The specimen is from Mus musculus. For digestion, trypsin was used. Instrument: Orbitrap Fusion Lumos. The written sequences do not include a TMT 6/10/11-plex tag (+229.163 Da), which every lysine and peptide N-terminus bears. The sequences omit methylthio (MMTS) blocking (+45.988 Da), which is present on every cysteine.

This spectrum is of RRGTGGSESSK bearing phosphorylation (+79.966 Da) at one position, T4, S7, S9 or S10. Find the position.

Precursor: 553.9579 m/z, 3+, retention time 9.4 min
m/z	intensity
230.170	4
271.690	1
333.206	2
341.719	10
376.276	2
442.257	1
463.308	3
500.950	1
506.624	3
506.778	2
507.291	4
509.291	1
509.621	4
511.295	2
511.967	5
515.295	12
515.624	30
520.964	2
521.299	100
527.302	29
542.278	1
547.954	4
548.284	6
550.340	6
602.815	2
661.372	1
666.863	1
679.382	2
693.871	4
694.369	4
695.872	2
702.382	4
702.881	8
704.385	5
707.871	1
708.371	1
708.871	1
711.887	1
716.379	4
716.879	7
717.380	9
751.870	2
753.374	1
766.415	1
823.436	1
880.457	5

For y5 at 766.415, y6 at 823.436 and y7 at 880.457, T4 gives a match and placement on S7 gives none. ion(s): y3 at 550.340, y4 at 679.382 and y7 at 880.457 | fits: T4 | does not fit: S9. The signal assigned to y2 at 463.308, y3 at 550.340 and y7 at 880.457 is compatible with T4 and not with S10. Modified at T4: RRGT(+79.97)GGSESSK.

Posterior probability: 99%
Fragment matches: p-H3PO4+++ 521.299 | b4-H3PO4++ 341.719 | p-NH3+++ 548.284 | y3 550.340 | y7 880.457 | p-H2O+++ 547.954 | whole tag 230.170 | y2 463.308 | y4 679.382 | y1 376.276 | b8-H3PO4++ 506.778 | b2++ 271.690 | b7-H3PO4++ 442.257 | y5 766.415 | y4-H2O 661.372 | y6 823.436